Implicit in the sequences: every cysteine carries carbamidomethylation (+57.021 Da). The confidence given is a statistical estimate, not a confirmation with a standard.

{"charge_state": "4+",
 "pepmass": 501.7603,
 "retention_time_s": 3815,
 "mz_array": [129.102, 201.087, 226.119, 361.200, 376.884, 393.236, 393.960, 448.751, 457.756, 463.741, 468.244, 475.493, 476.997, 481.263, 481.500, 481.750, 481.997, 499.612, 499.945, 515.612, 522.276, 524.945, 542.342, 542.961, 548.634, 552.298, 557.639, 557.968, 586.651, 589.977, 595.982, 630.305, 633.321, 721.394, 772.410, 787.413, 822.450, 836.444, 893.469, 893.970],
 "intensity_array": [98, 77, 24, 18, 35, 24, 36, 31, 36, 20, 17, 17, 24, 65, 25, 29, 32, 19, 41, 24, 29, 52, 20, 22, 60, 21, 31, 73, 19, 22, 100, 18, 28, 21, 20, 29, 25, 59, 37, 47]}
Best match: DKGRLSKEEIERMVNEA
Estimated confidence: 90%
Lower-ranked matches: nothing close
Chemical formula: C82H142N26O30S
Share of listed intensity explained: 47%
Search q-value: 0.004
Precursor neutral mass: 2003.012 Da
Cleavage: one end was not made by the enzyme
Residues the ladder does not order: D1-K7, I10-R12, E16-A17
Labelled peaks: y2-H2O 201.087, b2-H2O 226.119, b7++ 393.236, b8-H2O++ 448.751, b8++ 457.756, b12+++ 481.263, b9++ 522.276, b13+++ 524.945, b14+++ 557.968, b15+++ 595.982, b12++ 721.394, b14++ 836.444, b15++ 893.469, b15++ isotope 893.970

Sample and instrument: Taxon: Trichoplusia ni. Sample conditions: strain: High Five cells; material: purified recombinant human UBR4/KCMF1/CALM1 complex with copurified insect proteins; extract: HisTrap affinity and size-exclusion purification. Digestion of the proteins employed Asp-N. Recorded with HCD fragmentation (instrument: Orbitrap Exploris 480).